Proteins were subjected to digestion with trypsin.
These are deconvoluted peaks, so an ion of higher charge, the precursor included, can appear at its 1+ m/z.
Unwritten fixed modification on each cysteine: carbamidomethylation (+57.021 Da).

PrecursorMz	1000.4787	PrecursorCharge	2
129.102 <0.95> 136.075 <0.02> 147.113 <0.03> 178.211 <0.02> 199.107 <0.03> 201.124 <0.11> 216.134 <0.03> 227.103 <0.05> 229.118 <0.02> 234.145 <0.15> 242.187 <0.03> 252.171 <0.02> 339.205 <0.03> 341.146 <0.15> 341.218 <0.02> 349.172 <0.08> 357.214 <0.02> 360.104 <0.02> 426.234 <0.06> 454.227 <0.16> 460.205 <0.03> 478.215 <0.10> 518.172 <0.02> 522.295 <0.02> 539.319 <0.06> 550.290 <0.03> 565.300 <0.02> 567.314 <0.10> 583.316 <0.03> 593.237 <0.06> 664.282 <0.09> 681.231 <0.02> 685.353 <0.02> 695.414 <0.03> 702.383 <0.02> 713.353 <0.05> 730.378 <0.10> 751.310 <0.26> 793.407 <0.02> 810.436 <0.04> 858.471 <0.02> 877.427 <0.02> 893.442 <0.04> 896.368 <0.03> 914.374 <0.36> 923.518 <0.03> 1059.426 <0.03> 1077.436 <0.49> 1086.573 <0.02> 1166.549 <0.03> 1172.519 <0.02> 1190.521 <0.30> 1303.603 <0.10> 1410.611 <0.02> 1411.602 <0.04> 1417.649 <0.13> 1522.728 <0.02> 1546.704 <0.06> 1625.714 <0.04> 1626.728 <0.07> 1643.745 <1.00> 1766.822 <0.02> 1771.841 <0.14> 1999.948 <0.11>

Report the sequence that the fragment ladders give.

In neutral form, the 2+ precursor at m/z 1000.4787 has a mass of 1998.943 Da.

Reading from the C-terminal end, the y series starts at water plus a proton (19.018):
y1 147.113: +128.095 = K
y2 234.145: +87.032 = S
y3 349.172: +115.027 = D
y4 478.215: +129.043 = E
y5 593.237: +115.022 = D
y6 664.282: +71.045 = A
y7 751.310: +87.028 = S
y8 914.374: +163.064 = Y
y9 1077.436: +163.062 = Y
y10 1190.521: +113.085 = L/I
y11 1303.603: +113.082 = L/I
y12 1417.649: +114.046 = N
y13 1546.704: +129.055 = E
y14 1643.745: +97.041 = P
y15 1771.841: +128.096 = K
MH+ minus the last y ion: 228.11 = perhaps D + L/I, or E + V, or M + P (order unknown)

b series, reading in from the N-terminus, initial value a proton (1.007):
b2 229.118: +228.111 = perhaps D + L/I, or E + V, or M + P (order unknown)
b3 357.214: +128.096 = K
b5 583.316: +226.102 = perhaps E + P (order unknown)
b7 810.436: +227.120 = perhaps A + R, or L/I + N, or Q + V (order unknown)
b8 923.518: +113.082 = L/I
b9 1086.573: +163.055 = Y
b? 1522.728: +436.155 = a gap that this step does not resolve

That gives [228.111]KPENLLYYSADEDSK; these steps do not settle the rest. Each L may be isoleucine.

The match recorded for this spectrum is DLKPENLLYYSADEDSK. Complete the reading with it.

- DL: calculated 228.111, observed 228.111
Calculated mass 1998.942 Da; observed 1998.943 Da.

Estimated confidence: 0.99
Ion assignments: [(129.102, "y1-18"), (136.075, "Imm-Y"), (147.113, "y1"), (199.107, "int. PE-28"), (201.124, "a2"), (216.134, "y2-18"), (227.103, "int. PE"), (229.118, "b2"), (234.145, "y2"), (242.187, "int. LK"), (339.205, "b3-18"), (341.146, "int. PEN"), (341.218, "int. NLL"), (349.172, "y3"), (357.214, "b3"), (360.104, "int. DED"), (454.227, "int. PENL"), (460.205, "y4-18"), (478.215, "y4"), (565.300, "b5-18"), (567.314, "int. PENLL"), (583.316, "b5"), (593.237, "y5"), (664.282, "y6"), (730.378, "int. PENLLY"), (751.310, "y7"), (793.407, "b7-17"), (810.436, "b7"), (877.427, "y15-18^2"), (896.368, "y8-18"), (914.374, "y8"), (923.518, "b8"), (1059.426, "y9-18"), (1077.436, "y9"), (1086.573, "b9"), (1172.519, "y10-18"), (1190.521, "y10"), (1303.603, "y11"), (1417.649, "y12"), (1522.728, "b13"), (1546.704, "y13"), (1626.728, "y14-17"), (1643.745, "y14"), (1766.822, "b15"), (1771.841, "y15"), (1999.948, "parent")]